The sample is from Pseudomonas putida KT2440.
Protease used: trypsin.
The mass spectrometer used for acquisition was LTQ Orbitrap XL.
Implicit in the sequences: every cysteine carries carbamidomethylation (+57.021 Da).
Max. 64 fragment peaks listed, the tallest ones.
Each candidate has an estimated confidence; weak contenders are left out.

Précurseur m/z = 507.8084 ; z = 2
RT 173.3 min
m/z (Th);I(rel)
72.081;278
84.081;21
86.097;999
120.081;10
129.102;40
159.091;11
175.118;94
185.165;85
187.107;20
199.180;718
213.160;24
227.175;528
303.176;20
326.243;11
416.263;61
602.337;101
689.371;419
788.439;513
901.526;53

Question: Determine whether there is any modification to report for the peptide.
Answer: Negative.

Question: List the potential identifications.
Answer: LLVSWLQR (confident, 99%)

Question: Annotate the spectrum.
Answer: 175.118 = y1+; 303.176 = y2+; 416.263 = y3+; 602.337 = y4+; 689.371 = y5+; 788.439 = y6+; 901.526 = y7+; 227.175 = b2+; 326.243 = b3+; 199.180 = a2+; 185.165 = int(LV-CO); 187.107 = int(VS); 213.160 = int(LV); 72.081 = imm V; 86.097 = imm L/I; 159.091 = imm W

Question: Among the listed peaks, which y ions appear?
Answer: y1, y2, y3, y4, y5, y6 and y7.